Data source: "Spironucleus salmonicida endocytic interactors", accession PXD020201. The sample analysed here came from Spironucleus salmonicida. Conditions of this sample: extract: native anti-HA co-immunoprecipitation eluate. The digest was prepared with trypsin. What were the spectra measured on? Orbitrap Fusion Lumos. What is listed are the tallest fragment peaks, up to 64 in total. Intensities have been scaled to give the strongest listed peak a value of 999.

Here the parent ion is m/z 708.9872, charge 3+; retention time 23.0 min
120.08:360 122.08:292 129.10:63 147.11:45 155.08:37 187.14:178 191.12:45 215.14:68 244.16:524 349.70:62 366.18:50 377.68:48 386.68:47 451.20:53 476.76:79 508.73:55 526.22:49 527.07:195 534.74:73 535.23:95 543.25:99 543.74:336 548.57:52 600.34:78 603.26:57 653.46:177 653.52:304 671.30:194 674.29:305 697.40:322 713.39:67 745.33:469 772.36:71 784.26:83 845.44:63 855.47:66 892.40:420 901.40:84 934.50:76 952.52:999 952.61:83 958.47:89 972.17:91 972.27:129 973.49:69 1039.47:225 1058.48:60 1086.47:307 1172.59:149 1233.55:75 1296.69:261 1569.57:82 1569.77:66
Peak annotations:
ion	m/z
y1	147.11
y2	244.16
y5	603.26
y6	674.29
y7	745.33
y8	892.40
y9	1039.47
b4	543.25
b5	671.30
b6	772.36
b6++	386.68
b7	901.40
b7++	451.20
b9	1086.47
b9++	543.74
b10	1233.55
y1-H2O	129.10
b4-NH3	526.22
b6-H2O++	377.68
b9-H2O++	534.74
b9-NH3++	535.23
a9	1058.48
int(AFF)	366.18
F immonium	120.08
Match: QREEQTENAFFAAEDDPK - confident, 99%
Modified residues: none
Calculated mass: 2123.9396 Da
Precursor mass error: +0.1 ppm
Share of listed intensity explained: 49%
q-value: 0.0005
From protein: Dpy-30 motif-containing protein (SS50377_16446, V6LSQ8)
Location: 522-539
Further peaks fit a co-eluting peptide: TLEKPEFQAQPGTPPQLSR (3+, m/z 708.71): b2 215.14, y5 600.34, y6 697.40, b7 845.44, y8 855.47, y9 952.52, b10 1172.59